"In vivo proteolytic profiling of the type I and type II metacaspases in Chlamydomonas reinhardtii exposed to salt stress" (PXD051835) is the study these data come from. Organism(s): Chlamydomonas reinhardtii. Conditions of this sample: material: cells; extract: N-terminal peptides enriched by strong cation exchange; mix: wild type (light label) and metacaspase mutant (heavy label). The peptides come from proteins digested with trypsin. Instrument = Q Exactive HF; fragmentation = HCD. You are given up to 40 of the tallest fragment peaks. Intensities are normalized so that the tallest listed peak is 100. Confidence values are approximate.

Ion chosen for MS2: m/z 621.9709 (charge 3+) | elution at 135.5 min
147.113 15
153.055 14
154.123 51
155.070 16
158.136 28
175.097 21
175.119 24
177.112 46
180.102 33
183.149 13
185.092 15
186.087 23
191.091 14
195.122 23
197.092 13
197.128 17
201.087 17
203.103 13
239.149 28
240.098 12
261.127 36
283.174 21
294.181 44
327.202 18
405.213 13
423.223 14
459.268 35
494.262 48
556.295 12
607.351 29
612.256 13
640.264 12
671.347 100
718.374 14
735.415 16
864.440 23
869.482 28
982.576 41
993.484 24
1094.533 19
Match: (+42.01)-AANTEQLTEEQIAEFK (very strong)
Elemental formula: C80H126N20O31 | Theoretical neutral mass: 1862.8898 Da | Mass error: +0.6 ppm | Cleavages seen: 10 of 15 | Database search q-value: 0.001 | Species: Chlamydomonas reinhardtii | Order not fixed by the main ion series: A1-A2, N3-L7
Identified fragments: y4 494.262, y2 294.181, y5 607.351, y8 993.484, y7 864.440, y9 1094.533, y6 735.415, b2 185.092, y1 147.113, y3 423.223, y6-NH3 718.374, y3-H2O 405.213, b6-NH3 640.264